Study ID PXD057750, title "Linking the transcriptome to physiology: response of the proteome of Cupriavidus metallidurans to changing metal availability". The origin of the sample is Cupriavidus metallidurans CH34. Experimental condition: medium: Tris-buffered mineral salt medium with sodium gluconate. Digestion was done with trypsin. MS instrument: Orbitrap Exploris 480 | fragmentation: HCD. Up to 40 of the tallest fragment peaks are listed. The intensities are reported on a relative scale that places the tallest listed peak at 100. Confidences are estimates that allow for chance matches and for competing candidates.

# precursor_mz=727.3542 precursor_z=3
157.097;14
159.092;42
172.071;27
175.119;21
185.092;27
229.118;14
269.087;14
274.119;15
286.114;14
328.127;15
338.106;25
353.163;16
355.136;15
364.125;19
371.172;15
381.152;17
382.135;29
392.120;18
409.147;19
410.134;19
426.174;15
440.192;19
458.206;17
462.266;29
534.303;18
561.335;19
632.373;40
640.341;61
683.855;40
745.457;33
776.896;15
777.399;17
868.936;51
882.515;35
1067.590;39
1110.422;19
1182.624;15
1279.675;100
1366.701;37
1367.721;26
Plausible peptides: {"GNNSAPSWSPDGQHLAVSLSR": 0.99}
Modified residues: none
Precursor mass error: +0.1 ppm
Bond coverage: 14 of 20
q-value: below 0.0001
Source protein: Tol-Pal system protein TolB (tolB, Q1LJX8)
Position in protein: 257-277
Organism: Cupriavidus metallidurans
Precursor neutral mass: 2179.041 Da
Order not fixed by the main ion series: G1-N2, S4-A5, P6-S7, G12-Q13, S18-S20
Ion assignments:
- 1279.675: y12
- 640.341: y12(2+)
- 868.936: y16(2+)
- 159.092: immonium W
- 632.373: y6
- 683.855: y13(2+)
- 1067.590: y10
- 1366.701: y13
- 882.515: y8
- 745.457: y7
- 462.266: y4
- 172.071: b2
- 185.092: PS internal
- 175.119: y1
- 561.335: y5
- 534.303: y10(2+)
- 777.399: y14(2+) M+1
- 458.206: PSWS internal
- 353.163: PSW-H2O internal
- 426.174: b5-H2O
- 776.896: y14(2+)
- 371.172: PSW internal
- 274.119: SW internal
- 1182.624: y11
- 355.136: b4-H2O
- 269.087: b3-NH3
- 286.114: b3
- 157.097: PS-CO internal